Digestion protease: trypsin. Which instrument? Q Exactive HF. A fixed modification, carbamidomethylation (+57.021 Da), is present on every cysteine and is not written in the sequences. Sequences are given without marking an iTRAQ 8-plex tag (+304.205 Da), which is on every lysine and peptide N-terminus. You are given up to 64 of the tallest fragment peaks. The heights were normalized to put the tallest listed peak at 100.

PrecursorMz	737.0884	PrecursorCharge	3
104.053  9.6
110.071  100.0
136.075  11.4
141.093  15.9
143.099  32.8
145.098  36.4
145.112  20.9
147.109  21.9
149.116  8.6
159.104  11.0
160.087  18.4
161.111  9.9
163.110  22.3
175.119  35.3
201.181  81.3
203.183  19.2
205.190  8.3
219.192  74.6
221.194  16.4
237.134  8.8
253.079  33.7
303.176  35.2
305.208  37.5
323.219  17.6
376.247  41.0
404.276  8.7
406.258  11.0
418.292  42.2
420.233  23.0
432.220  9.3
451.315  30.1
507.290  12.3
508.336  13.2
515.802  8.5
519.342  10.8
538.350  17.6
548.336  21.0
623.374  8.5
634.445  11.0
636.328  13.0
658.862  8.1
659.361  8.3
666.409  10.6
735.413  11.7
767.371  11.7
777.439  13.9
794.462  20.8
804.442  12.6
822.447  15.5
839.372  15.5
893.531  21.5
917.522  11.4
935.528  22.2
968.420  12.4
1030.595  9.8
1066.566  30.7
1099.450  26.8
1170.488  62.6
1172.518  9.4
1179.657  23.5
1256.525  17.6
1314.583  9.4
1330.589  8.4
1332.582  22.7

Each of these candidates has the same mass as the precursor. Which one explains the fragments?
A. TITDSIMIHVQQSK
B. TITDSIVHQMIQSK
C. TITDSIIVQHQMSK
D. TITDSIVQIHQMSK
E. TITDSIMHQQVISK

A, namely TITDSIMIHVQQSK. A count of matched b and y ions gives 15 for A, 8 for B, 7 for C, 7 for D and 8 for E.

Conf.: near certain, 99%
Matched peaks:
* 104.053 = Imm-M
* 110.071 = Imm-H
* 406.258 = b1+
* 451.315 = y1+
* 507.290 = y6-NH3++
* 515.802 = y6++
* 519.342 = b2+
* 538.350 = y2+
* 658.862 = b9++
* 659.361 = b9++ isotope
* 666.409 = y3+
* 735.413 = b4+
* 777.439 = y4-NH3+
* 794.462 = y4+
* 804.442 = b5-H2O+
* 822.447 = b5+
* 893.531 = y5+
* 917.522 = b6-H2O+
* 935.528 = b6+
* 1030.595 = y6+
* 1066.566 = b7+
* 1179.657 = b8+